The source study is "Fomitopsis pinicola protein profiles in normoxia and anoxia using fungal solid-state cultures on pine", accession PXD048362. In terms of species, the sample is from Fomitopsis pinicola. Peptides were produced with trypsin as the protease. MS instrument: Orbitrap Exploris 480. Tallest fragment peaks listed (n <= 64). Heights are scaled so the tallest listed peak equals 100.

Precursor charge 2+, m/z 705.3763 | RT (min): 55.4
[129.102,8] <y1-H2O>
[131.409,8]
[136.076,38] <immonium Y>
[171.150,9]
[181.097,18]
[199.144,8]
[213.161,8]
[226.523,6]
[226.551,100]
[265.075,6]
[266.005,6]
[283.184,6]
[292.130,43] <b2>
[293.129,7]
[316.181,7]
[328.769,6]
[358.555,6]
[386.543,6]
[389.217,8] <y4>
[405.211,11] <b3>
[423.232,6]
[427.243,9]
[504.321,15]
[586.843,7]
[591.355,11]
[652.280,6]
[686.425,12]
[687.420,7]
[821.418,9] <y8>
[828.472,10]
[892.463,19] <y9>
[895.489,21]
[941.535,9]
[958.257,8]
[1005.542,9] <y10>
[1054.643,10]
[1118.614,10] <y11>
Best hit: YQLIAATM(ox)LGQGK
P(correct): 0.90
Lower-ranked matches: n/a
Mods: oxidation on M8; Calculated monoisotopic mass: 1408.7384 Da; Precursor mass error: -0.3 ppm; Backbone bonds with an ion: 5 of 12; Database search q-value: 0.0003; Neutral mass: 1408.738 Da